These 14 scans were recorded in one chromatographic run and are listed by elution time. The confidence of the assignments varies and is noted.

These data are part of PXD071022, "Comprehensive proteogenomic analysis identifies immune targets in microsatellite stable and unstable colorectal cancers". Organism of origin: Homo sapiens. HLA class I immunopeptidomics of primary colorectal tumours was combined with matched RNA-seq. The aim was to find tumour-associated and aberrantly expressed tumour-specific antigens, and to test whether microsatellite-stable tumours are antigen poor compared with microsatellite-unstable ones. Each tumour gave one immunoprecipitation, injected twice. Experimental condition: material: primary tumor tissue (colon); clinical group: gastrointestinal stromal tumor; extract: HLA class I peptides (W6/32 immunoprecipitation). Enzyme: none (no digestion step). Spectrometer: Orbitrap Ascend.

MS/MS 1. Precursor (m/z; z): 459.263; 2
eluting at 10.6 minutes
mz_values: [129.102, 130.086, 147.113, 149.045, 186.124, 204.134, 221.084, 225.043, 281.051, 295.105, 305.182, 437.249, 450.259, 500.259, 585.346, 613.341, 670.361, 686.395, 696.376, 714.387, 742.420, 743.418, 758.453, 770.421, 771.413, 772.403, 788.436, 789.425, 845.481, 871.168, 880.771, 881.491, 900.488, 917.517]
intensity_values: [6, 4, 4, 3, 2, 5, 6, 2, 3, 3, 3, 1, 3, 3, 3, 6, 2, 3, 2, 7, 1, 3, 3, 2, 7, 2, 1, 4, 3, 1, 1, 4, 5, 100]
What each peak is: 917.52 -> precursor | 771.41 -> b8 | 714.39 -> b7 | 129.10 -> y1-H2O | 613.34 -> b6 | 204.13 -> y2 | 130.09 -> y1-NH3 | 147.11 -> y1 | 500.26 -> b5 | 585.35 -> a6 | 305.18 -> y3 | 450.26 -> precursor-H2O++ | 743.42 -> a8 | 686.40 -> a7 | 186.12 -> y2-H2O | 696.38 -> b7-H2O
Best hit: RQGGTLTGK (0.90)
PTMs: none
Elemental formula: C37H68N14O13
Bonds covered: 4 of 8
Organism: Homo sapiens
Neutral mass: 916.511 Da

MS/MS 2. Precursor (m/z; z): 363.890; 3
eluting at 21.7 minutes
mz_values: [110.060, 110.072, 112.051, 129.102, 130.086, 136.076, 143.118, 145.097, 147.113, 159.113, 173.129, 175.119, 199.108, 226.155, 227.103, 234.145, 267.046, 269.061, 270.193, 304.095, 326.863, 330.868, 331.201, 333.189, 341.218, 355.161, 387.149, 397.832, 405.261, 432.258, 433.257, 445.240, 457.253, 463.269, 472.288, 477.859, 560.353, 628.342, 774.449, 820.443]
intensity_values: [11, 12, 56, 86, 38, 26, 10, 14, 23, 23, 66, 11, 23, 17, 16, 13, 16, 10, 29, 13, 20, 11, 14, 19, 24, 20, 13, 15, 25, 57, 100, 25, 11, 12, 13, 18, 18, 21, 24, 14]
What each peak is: none made
Best hit: unidentified
Neutral mass: 1088.648 Da

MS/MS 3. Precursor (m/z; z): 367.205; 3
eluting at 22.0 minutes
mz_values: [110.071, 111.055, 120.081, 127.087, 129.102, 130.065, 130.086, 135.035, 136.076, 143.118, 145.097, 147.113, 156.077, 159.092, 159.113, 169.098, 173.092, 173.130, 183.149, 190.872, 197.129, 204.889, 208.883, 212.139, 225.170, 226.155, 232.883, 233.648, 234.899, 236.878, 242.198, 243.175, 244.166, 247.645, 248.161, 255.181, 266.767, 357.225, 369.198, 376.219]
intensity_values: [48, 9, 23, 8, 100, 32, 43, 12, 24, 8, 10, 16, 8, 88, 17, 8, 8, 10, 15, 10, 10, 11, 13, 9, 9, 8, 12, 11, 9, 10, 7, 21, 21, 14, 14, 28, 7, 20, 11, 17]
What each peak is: none made
Best hit: none found
Neutral mass: 1098.593 Da

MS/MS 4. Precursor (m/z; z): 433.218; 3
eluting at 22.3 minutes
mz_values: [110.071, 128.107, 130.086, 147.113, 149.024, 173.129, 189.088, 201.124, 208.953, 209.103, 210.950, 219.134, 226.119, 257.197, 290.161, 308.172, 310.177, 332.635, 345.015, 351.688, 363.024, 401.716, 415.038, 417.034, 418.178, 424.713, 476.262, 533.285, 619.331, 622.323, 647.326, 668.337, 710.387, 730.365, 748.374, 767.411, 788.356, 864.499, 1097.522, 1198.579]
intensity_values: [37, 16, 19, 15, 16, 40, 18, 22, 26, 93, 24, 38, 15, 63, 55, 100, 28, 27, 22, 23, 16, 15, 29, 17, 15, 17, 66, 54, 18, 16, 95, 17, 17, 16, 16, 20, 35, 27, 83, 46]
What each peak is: 1097.52 -> y9 | 1198.58 -> y10 | 173.13 -> a2 | 310.18 -> y2 | 201.12 -> b2 | 767.41 -> y6 | 130.09 -> y1-NH3 | 668.34 -> y5 | 147.11 -> y1
Best hit: VTSENVSRDYK (0.95)
PTMs: none
Elemental formula: C54H88N16O21
Bonds covered: 6 of 10
Organism: Homo sapiens
Neutral mass: 1296.632 Da
Likely also present: HAVPAGNTV, charge 2, m/z 433.23; its peaks: 209.10 -> b2 | 219.13 -> y2 | 308.17 -> b3 | 476.26 -> b5 | 533.29 -> b6 | 647.33 -> b7 | 748.37 -> b8

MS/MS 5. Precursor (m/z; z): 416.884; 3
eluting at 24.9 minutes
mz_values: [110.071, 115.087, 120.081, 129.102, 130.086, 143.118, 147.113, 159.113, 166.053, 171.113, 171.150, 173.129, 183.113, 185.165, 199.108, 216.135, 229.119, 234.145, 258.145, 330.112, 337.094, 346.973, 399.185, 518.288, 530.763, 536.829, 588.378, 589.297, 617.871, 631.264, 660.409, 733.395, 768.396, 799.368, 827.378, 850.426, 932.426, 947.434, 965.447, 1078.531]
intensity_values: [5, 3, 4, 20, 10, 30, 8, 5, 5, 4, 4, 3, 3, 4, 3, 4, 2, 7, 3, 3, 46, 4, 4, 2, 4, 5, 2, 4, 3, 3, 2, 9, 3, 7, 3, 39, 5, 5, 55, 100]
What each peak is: 1078.53 -> y10 | 965.45 -> y9 | 850.43 -> y8 | 143.12 -> a2 | 129.10 -> y1-H2O | 130.09 -> y1-NH3 | 147.11 -> y1 | 234.15 -> y2 | 947.43 -> y9-H2O | 530.76 -> y10-H2O++ | 216.14 -> y2-H2O | 589.30 -> y11++ | 171.11 -> b2 | 229.12 -> int. ID
Best hit: AVIDNGRGMTSK (0.98)
PTMs: none
Elemental formula: C50H89N17O18S
Bonds covered: 6 of 11
Organism: Homo sapiens
Neutral mass: 1247.630 Da

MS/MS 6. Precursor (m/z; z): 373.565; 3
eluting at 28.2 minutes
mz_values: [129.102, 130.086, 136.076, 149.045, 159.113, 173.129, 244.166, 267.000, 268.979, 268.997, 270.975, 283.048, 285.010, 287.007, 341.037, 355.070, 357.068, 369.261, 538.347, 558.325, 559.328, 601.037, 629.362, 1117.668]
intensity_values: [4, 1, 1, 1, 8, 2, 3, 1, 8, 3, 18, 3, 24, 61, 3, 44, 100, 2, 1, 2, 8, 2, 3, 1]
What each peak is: none made
Best hit: unassigned
Neutral mass: 1117.673 Da

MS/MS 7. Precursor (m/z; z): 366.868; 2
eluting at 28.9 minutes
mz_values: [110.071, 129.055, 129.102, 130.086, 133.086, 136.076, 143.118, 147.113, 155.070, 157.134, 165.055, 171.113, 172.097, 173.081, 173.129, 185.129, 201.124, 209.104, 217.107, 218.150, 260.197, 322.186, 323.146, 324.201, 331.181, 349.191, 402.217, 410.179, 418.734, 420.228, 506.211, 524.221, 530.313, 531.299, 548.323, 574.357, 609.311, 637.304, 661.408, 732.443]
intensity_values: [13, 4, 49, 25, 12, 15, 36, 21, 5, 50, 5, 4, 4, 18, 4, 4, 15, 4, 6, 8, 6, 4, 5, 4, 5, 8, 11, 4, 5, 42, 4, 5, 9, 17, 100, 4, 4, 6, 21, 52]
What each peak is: none made
Best hit: no peptide assigned
Neutral mass: 731.721 Da

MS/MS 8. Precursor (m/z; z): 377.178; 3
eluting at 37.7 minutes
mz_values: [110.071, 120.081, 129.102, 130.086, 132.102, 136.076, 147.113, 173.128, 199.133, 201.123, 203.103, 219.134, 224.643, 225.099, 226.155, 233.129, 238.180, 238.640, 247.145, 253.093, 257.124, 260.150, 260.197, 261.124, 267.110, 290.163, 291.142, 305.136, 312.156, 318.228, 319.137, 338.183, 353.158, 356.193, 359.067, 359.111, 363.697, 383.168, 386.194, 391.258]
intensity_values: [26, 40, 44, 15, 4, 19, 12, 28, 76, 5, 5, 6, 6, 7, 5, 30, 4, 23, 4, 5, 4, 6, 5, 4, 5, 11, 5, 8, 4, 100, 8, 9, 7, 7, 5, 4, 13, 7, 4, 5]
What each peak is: none made
Best hit: unassigned
Neutral mass: 1128.512 Da

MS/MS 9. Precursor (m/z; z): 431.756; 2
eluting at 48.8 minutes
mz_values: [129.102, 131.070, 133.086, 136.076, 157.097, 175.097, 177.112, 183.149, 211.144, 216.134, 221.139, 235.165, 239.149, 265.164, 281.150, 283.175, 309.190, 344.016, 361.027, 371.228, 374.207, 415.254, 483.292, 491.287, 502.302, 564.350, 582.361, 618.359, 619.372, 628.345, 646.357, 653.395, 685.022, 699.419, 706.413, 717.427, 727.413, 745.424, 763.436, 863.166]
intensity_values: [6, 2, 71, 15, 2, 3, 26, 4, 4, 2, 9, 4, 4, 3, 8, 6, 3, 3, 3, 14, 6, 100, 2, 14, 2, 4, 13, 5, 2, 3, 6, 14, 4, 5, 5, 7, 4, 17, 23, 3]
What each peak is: 763.44 -> y7 | 745.42 -> b7 | 136.08 -> imm(Y) | 491.29 -> y4 | 582.36 -> b6 | 281.15 -> y2 | 717.43 -> a7 | 129.10 -> a2 | 374.21 -> int. PLY | 706.41 -> y6 | 564.35 -> b6-H2O | 727.41 -> b7-H2O | 502.30 -> int. KPLY | 216.13 -> a3 | 157.10 -> b2
Best hit: VGSKPLYV (0.95)
PTMs: none
Elemental formula: C41H67N9O11
Bonds covered: 5 of 7
Organism: Homo sapiens
Neutral mass: 861.497 Da

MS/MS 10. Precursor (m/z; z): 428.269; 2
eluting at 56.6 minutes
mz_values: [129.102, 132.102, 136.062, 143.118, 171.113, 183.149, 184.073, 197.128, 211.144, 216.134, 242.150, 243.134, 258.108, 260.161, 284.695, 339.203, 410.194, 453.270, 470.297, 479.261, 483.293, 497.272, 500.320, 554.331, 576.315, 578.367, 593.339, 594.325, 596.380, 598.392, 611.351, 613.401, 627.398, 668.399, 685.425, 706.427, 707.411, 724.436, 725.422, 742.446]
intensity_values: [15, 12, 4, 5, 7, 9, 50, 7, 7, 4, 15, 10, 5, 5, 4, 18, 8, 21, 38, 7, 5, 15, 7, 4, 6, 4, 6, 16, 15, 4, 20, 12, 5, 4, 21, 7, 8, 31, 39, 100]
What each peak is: 742.45 -> y7 | 725.42 -> y7-NH3 | 470.30 -> y4 | 724.44 -> b7 | 685.43 -> y6 | 453.27 -> y4-NH3 | 339.20 -> int. PLQ | 242.15 -> b5++ | 596.38 -> b6 | 132.10 -> y1 | 243.13 -> y2-NH3 | 183.15 -> int. PL-CO | 707.41 -> b7-NH3 | 171.11 -> b2 | 706.43 -> b7-H2O | 211.14 -> int. PL | 143.12 -> a2 | 260.16 -> y2 | 483.29 -> b5 | 598.39 -> y5 | 578.37 -> b6-H2O | 668.40 -> y6-NH3 | 216.13 -> int. SK
Best hit: IGSKPLQI (0.99)
PTMs: none
Elemental formula: C39H70N10O11
Bonds covered: 7 of 7
Organism: Homo sapiens
Neutral mass: 854.523 Da

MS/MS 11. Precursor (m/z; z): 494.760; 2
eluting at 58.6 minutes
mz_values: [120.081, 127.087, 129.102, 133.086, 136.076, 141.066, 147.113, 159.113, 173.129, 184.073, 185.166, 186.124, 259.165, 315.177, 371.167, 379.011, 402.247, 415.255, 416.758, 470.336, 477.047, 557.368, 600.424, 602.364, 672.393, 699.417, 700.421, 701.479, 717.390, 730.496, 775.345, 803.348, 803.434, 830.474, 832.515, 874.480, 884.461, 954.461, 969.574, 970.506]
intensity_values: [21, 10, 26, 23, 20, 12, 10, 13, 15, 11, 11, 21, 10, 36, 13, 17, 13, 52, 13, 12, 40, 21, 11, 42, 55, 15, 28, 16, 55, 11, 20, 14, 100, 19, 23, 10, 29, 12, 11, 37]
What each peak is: 803.43 -> y7 | 672.39 -> y6 | 129.10 -> y1-H2O | 557.37 -> y5 | 470.34 -> y4 | 147.11 -> y1 | 874.48 -> y8
Best hit: NAMDSPLLK (0.99)
PTMs: none
Elemental formula: C42H73N11O14S
Bonds covered: 6 of 8
Organism: Homo sapiens
Neutral mass: 987.505 Da

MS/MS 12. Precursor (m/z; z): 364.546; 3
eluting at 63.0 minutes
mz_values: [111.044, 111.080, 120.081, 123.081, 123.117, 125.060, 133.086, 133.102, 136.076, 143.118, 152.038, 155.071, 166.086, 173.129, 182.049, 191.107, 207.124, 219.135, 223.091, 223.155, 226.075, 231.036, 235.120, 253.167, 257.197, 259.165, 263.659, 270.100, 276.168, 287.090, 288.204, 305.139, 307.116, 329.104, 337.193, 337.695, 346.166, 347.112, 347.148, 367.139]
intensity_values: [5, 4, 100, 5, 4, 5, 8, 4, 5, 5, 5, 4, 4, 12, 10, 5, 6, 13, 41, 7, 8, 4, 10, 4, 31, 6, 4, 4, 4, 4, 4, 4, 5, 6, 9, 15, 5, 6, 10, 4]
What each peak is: none made
Best hit: unidentified
Neutral mass: 1090.616 Da

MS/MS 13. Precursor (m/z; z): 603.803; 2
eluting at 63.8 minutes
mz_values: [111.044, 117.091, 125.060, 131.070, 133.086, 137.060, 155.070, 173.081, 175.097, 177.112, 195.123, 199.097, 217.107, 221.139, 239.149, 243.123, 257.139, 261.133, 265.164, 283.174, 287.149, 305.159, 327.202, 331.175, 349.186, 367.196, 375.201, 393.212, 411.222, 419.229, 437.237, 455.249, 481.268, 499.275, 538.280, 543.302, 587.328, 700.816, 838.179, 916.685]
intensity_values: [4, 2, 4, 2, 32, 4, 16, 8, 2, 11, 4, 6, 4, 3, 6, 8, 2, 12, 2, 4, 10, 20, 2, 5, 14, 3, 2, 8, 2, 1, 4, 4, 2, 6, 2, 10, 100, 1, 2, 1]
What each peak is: none made
Best hit: no peptide assigned
Neutral mass: 1205.591 Da

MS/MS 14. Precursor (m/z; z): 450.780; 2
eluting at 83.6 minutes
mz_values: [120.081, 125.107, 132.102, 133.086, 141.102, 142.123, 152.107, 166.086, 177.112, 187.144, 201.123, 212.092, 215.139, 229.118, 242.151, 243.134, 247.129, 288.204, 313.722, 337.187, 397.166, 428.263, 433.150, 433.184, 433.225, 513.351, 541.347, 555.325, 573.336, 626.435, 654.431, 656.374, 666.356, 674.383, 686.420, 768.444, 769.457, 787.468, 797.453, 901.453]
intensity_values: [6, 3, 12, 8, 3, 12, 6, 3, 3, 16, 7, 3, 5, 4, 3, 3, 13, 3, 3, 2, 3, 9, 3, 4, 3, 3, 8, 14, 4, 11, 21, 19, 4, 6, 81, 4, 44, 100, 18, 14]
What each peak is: 787.47 -> y7 | 686.42 -> y6 | 769.46 -> b7 | 654.43 -> b6 | 187.14 -> a2 | 247.13 -> y2 | 132.10 -> y1 | 626.44 -> a6 | 428.26 -> b4 | 541.35 -> b5 | 215.14 -> b2 | 229.12 -> y2-H2O | 513.35 -> a5
Best hit: LTGRILDL (0.95)
PTMs: none
Elemental formula: C40H73N11O12
Bonds covered: 6 of 7
Organism: Homo sapiens
Neutral mass: 899.545 Da